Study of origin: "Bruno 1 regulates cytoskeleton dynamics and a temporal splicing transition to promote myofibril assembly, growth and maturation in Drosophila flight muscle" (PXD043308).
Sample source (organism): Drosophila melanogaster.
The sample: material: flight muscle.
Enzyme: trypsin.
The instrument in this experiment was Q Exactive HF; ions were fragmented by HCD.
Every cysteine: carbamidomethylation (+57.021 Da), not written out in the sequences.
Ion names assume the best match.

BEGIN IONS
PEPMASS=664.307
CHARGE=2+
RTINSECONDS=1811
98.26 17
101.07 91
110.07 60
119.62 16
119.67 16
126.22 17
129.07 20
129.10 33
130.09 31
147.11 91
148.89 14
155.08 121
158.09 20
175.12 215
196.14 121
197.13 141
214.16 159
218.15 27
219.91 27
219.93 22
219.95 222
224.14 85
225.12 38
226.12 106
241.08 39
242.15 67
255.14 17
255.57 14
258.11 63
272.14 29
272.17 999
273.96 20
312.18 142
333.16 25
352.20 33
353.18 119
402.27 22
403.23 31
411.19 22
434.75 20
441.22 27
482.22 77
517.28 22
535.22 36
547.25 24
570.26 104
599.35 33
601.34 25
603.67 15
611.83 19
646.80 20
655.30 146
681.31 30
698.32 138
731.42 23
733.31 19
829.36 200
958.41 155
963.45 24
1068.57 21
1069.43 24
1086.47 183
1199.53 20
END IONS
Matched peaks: 175.12 -> y1 +R, 312.18 -> y2 +H, 441.22 -> y3 +E, 570.26 -> y4 +E, 698.32 -> y5 +Q, 829.36 -> y6 +M, 958.41 -> y7 +E, 1086.47 -> y8 +Q, 242.15 -> b2 +QL, 158.09 -> y1-NH3, 1069.43 -> y8-NH3, 535.22 -> y8-NH3++, 224.14 -> b2-H2O, 225.12 -> b2-NH3, 352.20 -> b3-H2O, 353.18 -> b3-NH3, 482.22 -> b4-NH3, 101.07 -> a1, 214.16 -> a2, 655.30 -> p-H2O++, 258.11 -> internal-QE, 110.07 -> imm H
Suggested sequence: QLQEMQEEHR
Confidence: 0.99
PTMs: none; Matched intensity: 46%; Bonds covered: 8 of 9; Protein: RH45712p (dokb, Q9VU75); Protein's organism: Drosophila melanogaster; Neutral mass: 1326.599 Da; Residues whose order the peaks leave open: Q1-L2